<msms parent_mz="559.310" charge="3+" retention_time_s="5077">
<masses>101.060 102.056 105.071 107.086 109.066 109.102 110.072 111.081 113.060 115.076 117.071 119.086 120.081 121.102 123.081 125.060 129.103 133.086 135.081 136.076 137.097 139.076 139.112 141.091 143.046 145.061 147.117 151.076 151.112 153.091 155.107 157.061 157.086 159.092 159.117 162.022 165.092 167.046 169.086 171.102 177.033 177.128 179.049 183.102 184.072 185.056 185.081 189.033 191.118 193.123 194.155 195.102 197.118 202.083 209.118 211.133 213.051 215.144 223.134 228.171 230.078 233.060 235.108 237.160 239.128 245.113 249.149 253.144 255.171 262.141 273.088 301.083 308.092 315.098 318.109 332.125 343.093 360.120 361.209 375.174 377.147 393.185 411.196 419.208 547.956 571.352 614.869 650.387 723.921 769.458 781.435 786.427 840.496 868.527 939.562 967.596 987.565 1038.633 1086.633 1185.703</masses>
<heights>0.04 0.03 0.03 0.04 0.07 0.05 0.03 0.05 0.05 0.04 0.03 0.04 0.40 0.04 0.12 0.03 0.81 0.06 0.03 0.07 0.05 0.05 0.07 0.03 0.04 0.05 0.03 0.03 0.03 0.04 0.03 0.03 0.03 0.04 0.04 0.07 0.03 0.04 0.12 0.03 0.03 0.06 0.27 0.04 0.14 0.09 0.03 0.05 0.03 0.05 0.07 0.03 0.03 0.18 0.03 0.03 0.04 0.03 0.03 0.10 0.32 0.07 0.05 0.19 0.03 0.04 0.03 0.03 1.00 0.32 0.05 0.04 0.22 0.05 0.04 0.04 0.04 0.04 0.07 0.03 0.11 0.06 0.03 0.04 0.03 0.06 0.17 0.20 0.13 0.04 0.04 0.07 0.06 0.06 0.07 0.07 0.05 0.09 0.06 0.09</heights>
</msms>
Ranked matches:
1. NDFASAVRILEVVKD (0.99)
Mods: none; Matched intensity: 25%; Bond coverage: 7 of 14; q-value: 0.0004; Protein: Cytochrome c oxidase subunit 5A, mitochondrial (Cox5a, P12787); Position in protein: 96-110; Order not shown by the fragments: A6-V12, K14-D15
Marked peaks:
mz,ion
102.056,imm. E
120.081,imm. F
202.083,a2
213.051,b2-NH3
230.078,b2
245.113,y2-NH3
262.141,y2
360.120,b3-NH3
361.209,y3
377.147,b3
571.352,y10^2+
614.869,y11^2+
650.387,y12^2+
723.921,y13^2+
781.435,y14^2+

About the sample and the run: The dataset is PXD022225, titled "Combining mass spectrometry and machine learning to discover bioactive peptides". The sample material stems from Mus musculus. Protease: none. Method used for fragmentation: HCD.